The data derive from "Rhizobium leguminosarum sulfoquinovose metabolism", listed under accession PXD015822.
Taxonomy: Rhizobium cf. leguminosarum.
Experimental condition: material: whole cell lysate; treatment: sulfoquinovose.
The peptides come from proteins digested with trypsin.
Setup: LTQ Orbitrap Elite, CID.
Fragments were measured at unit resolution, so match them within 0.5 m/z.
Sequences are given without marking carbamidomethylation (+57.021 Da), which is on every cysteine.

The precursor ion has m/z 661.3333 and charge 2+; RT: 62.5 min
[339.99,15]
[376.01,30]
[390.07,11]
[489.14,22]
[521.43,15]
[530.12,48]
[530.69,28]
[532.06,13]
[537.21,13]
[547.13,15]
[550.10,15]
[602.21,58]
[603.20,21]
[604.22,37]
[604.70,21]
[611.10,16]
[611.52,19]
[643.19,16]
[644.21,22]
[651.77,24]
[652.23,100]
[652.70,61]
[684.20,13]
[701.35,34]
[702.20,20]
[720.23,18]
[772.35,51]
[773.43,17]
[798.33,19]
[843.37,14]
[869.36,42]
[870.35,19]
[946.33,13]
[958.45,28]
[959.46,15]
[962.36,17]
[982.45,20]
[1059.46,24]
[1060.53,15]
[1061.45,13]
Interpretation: FDTN[Deamidated]AAVLIDNK [98%]
Mods: deamidation on N4
Chemical formula: C58H92N14O21
Share of listed intensity explained: 53%
Cleavages seen: 8 of 11
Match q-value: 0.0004
Residues whose order the peaks leave open: F1-D2, D10-K12
Identified fragments:
* 376.01 = y3
* 489.14 = y4
* 530.12 = y10++
* 532.06 = b5-H2O
* 550.10 = b5
* 602.21 = y5
* 603.20 = y5 isotope
* 652.23 = parent-H2O++
* 701.35 = y6
* 720.23 = b7
* 772.35 = y7
* 773.43 = y7 isotope
* 843.37 = y8
* 946.33 = b9
* 958.45 = y9
* 959.46 = y9 isotope
* 1059.46 = y10
* 1060.53 = y10 isotope